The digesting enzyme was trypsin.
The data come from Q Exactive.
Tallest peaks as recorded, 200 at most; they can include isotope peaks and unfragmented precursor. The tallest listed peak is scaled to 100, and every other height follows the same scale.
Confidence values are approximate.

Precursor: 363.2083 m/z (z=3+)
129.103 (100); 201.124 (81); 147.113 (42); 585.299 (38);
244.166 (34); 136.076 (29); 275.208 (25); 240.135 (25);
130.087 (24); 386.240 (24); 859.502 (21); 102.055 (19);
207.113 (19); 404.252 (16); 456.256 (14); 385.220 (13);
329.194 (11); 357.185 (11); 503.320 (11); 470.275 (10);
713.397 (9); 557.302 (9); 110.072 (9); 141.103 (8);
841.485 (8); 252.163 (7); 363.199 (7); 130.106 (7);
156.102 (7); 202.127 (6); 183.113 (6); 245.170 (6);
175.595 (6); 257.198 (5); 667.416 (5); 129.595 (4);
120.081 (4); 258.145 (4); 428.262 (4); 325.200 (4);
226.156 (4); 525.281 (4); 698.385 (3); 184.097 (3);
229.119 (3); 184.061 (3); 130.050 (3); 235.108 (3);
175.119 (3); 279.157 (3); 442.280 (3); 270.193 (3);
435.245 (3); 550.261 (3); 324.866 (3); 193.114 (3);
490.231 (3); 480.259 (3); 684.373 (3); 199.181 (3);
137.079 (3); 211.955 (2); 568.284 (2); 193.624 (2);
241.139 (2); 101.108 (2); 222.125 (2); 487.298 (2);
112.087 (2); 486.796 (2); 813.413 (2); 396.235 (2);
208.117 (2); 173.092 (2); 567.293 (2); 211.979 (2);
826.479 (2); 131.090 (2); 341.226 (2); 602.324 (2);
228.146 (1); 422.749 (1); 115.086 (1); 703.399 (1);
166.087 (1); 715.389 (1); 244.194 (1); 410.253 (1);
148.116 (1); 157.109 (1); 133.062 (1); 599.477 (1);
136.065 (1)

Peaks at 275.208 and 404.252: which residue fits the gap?
Observed 129.044, residue mass 129.043, matched to glutamate (E).

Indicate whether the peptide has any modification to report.
Negative.

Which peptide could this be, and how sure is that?
1) DIRAEVEKK	near certain

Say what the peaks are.
147.113 [y1 +K] | 275.208 [y2 +K] | 404.252 [y3 +E] | 503.320 [y4 +V] | 252.163 [y4++] | 703.399 [y6 +AE] | 859.502 [y7 +R] | 486.796 [y8++ +I] | 324.866 [y8+++] | 229.119 [b2 +DI] | 385.220 [b3 +R] | 193.114 [b3++] | 456.256 [b4 +A] | 585.299 [b5 +E] | 684.373 [b6 +V] | 813.413 [b7 +E] | 129.103 [y1-H2O] | 130.087 [y1-NH3] | 257.198 [y2-H2O] | 129.595 [y2-NH3++] | 386.240 [y3-H2O] | 193.624 [y3-H2O++] | 841.485 [y7-H2O] | 567.293 [b5-H2O] | 201.124 [a2] | 428.262 [a4] | 557.302 [a5] | 228.146 [internal RA] | 240.135 [internal EK-H2O] | 258.145 [internal EK] | 270.193 [internal IR] | 470.275 [internal IRAE] | 101.108 [K immonium] | 102.055 [E immonium] | 112.087 [R-NH3 immonium] | 131.090 [y1-NH3 13C] | 148.116 [y1 13C] | 202.127 [a2 13C] | 241.139 [internal EK-H2O 13C] | 487.298 [y8++ 13C]